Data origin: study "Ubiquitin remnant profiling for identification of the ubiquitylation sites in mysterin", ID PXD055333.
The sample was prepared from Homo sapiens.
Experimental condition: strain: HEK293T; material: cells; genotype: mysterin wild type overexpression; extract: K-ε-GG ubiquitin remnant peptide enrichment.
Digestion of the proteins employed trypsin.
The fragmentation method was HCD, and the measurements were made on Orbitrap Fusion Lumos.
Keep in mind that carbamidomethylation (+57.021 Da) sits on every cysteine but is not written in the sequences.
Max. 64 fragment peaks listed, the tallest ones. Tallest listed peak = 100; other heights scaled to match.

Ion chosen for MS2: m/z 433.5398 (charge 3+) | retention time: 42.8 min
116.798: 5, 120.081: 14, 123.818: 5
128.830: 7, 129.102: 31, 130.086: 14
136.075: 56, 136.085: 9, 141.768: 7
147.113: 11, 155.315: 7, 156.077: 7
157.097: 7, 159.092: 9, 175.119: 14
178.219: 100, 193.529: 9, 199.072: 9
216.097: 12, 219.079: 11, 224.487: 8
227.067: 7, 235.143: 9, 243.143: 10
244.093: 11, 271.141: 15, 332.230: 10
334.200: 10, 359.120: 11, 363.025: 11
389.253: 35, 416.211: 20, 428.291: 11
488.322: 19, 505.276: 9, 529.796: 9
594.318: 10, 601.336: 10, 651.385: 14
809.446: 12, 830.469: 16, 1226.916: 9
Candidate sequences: {"NEDMSAYVK[GG]K": "99%"}
PTMs: a diglycine remnant of ubiquitin on K9
Formula: C54H87N15O20S
Calculated monoisotopic mass: 1297.5973 Da
Mass error: +0.2 ppm
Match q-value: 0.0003
Source protein: YEATS domain-containing protein 4 (YEATS4, O95619)
Explained peaks:
m/z 147.113: y1
m/z 389.253: y2
m/z 488.322: y3
m/z 651.385: y4
m/z 809.446: y6
m/z 244.093: b2
m/z 359.120: b3
m/z 129.102: y1-H2O
m/z 130.086: y1-NH3
m/z 227.067: b2-NH3
m/z 216.097: a2
m/z 505.276: YVK[GG] internal
m/z 136.075: imm(Y)